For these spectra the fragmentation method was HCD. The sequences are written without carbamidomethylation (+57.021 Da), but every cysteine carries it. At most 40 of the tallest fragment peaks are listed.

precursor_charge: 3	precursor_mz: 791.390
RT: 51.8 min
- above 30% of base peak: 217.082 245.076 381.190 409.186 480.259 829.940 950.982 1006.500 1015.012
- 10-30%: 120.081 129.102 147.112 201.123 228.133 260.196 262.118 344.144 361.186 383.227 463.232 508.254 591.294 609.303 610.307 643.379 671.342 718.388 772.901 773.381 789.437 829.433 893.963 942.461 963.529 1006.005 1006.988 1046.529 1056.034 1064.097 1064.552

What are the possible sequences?
DEVQNEIDRLNEQASEEILK, secure

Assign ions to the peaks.
129.102 is y1-18; 147.112 is y1; 217.082 is a2; 228.133 is int. VQ; 245.076 is b2; 260.196 is y2; 344.144 is b3; 718.388 is y6; 772.901 is y13^2+; 789.437 is y7; 829.433 is y14^2+; 829.940 is y14^2+ isotope; 893.963 is y15^2+; 942.461 is y16-17^2+; 950.982 is y16^2+; 1006.005 is y17-18^2+; 1006.500 is y17-17^2+; 1015.012 is y17^2+; 1046.529 is y9; 1056.034 is y18-17^2+; 1064.552 is y18^2+